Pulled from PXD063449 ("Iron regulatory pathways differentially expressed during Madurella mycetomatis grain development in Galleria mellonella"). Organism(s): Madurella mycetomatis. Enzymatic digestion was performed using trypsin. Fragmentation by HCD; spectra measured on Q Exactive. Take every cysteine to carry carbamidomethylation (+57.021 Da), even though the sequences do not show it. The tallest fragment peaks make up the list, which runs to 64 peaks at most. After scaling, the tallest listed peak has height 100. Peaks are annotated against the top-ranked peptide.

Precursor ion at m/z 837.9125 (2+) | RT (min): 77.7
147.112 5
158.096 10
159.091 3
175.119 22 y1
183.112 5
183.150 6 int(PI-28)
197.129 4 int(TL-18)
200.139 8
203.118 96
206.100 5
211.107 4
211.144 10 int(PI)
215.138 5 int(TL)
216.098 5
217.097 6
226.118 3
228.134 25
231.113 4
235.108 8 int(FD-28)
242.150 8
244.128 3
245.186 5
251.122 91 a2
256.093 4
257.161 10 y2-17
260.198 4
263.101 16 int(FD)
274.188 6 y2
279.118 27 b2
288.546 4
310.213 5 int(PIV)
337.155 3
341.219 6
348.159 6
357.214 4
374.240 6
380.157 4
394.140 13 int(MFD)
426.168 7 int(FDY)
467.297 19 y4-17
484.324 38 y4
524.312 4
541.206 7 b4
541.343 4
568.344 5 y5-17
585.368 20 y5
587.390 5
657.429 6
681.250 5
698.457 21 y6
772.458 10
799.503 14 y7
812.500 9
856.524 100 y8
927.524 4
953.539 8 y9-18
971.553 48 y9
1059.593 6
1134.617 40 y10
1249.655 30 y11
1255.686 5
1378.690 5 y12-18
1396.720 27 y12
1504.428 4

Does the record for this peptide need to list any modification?
Negative.

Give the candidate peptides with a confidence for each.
{"FMFDYDGTLTPIVR": 0.99}

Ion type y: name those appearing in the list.
y1, y2, y4, y5, y6, y7, y8, y9, y10, y11 and y12.